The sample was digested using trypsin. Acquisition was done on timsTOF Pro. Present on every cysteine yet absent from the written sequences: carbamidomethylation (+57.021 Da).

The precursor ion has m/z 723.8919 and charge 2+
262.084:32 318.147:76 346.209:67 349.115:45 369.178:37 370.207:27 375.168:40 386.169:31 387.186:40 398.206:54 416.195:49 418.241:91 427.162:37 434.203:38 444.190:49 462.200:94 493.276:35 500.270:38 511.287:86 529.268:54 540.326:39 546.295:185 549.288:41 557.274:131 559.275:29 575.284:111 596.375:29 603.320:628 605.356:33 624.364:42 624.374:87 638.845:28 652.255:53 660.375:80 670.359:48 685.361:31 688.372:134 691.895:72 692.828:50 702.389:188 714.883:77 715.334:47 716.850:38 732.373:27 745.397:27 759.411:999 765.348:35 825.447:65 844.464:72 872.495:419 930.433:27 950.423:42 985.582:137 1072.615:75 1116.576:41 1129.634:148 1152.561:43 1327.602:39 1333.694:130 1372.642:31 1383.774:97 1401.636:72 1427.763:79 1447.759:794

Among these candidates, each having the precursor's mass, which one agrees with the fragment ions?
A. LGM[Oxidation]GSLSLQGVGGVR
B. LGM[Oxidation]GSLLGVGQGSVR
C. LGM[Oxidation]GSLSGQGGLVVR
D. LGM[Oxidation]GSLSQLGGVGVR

Answer: B, LGM[Oxidation]GSLLGVGQGSVR.

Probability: 0.99
Assignments:
- 262.084: internal GM[Oxidation]G
- 318.147: b3
- 375.168: b4
- 398.206: b5-CH4SO
- 418.241: y4
- 444.190: b5-H2O
- 462.200: b5
- 511.287: b6-CH4SO
- 529.268: y5-NH3
- 546.295: y5
- 557.274: b6-H2O
- 575.284: b6
- 603.320: y6
- 624.374: b7-CH4SO
- 638.845: y13(2+)
- 660.375: a7
- 670.359: b7-H2O
- 685.361: y7-NH3
- 688.372: b7
- 691.895: precursor-CH4SO(2+)
- 702.389: y7
- 714.883: precursor-H2O(2+)
- 745.397: b8
- 759.411: y8
- 844.464: b9
- 872.495: y9
- 985.582: y10
- 1072.615: y11
- 1129.634: y12
- 1333.694: y14